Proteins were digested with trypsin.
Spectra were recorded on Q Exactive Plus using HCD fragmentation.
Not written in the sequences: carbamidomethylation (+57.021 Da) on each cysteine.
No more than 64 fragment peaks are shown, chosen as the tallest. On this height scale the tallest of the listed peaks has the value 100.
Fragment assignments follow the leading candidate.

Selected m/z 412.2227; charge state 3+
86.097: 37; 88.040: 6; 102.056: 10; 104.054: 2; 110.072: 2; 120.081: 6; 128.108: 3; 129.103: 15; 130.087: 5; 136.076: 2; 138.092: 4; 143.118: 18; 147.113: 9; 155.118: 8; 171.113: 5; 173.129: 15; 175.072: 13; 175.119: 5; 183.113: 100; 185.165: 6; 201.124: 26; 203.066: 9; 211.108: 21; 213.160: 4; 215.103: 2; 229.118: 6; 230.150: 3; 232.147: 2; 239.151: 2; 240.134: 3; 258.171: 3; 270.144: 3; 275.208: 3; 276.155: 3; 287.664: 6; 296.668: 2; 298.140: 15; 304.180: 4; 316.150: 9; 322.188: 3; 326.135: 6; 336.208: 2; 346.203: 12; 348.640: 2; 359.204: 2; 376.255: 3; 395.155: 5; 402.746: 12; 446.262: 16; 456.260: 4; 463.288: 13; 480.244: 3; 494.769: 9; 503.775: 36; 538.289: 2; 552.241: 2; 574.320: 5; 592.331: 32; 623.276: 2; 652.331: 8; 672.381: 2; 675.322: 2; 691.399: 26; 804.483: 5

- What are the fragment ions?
  147.113 y1 +K, 275.208 y2 +K, 376.255 y3 +T, 463.288 y4 +S, 232.147 y4(2+), 592.331 y5 +E, 296.668 y5(2+), 691.399 y6 +V, 346.203 y6(2+), 804.483 y7 +L, 402.746 y7(2+), 446.262 y8(2+) +S, 503.775 y9(2+) +D, 229.118 b2 +EV, 129.103 y1-H2O, 130.087 y1-NH3, 574.320 y5-H2O, 287.664 y5-H2O(2+), 494.769 y9-H2O(2+), 211.108 b2-H2O, 326.135 b3-H2O, 102.056 a1, 201.124 a2, 316.150 a3, 175.072 internal DS-CO, 185.165 internal LV-CO, 203.066 internal DS, 213.160 internal LV, 215.103 internal VD, 230.150 internal TK, 86.097 Imm-L/I, 88.040 Imm-D

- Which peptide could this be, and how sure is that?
  EVDSLVESTKK
Confidence: almost certain

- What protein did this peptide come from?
  Lam-2 (WBGene00276112, A0A2A6CR85, Pristionchus pacificus), residues 1132 to 1142.

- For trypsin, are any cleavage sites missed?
  1: after K10.

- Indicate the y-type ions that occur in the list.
  y1, y2, y3, y4, y5, y6, y7, y8 and y9.

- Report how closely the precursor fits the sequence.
  Compared with the calculated m/z (412.2224), the error amounts to +0.8 ppm.